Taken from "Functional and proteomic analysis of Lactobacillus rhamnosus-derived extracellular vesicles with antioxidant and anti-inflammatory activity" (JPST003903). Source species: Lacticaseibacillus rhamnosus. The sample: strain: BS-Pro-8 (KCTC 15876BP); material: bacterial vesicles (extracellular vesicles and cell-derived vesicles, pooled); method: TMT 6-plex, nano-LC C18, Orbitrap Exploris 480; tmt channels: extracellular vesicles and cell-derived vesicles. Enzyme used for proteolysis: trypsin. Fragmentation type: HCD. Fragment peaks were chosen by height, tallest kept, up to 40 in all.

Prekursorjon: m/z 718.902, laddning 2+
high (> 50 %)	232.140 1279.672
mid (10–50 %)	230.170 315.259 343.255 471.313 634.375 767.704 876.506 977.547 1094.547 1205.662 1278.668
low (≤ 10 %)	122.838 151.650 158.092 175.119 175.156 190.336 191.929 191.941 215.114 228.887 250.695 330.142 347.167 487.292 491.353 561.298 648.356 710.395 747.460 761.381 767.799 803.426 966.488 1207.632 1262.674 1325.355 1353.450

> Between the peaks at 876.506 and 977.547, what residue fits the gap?
Taking the difference yields 101.041, in agreement with threonine (T), residue mass 101.048.

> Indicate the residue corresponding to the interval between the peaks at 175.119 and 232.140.
Gap 57.021: glycine (G), residue mass 57.021.

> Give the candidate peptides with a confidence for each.
[+229.1629]-IQYLETIN[+0.9840]GR
Conf.: confident, 99%

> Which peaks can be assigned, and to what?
[(175.119, "y1+ +R"), (232.140, "y2+ +G"), (347.167, "y3+ +N[+0.9840]"), (561.298, "y5+ +TI"), (803.426, "y7+ +LE"), (966.488, "y8+ +Y"), (1094.547, "y9+ +Q"), (343.255, "b1+ +[+229.1629]-I"), (471.313, "b2+ +Q"), (634.375, "b3+ +Y"), (747.460, "b4+ +L"), (876.506, "b5+ +E"), (977.547, "b6+ +T"), (1205.662, "b8+ +IN[+0.9840]"), (1262.674, "b9+ +G"), (158.092, "y1-NH3+"), (215.114, "y2-NH3+"), (330.142, "y3-NH3+"), (315.259, "a1+"), (710.395, "parent-NH3++"), (230.170, "cleaved tag")]

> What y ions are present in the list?
y1, y2, y3, y5, y7, y8 and y9.

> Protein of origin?
UDP-N-acetylmuramoylalanine--D-glutamate ligase (murD, A0AAX0K3Y9), residues 316 to 325.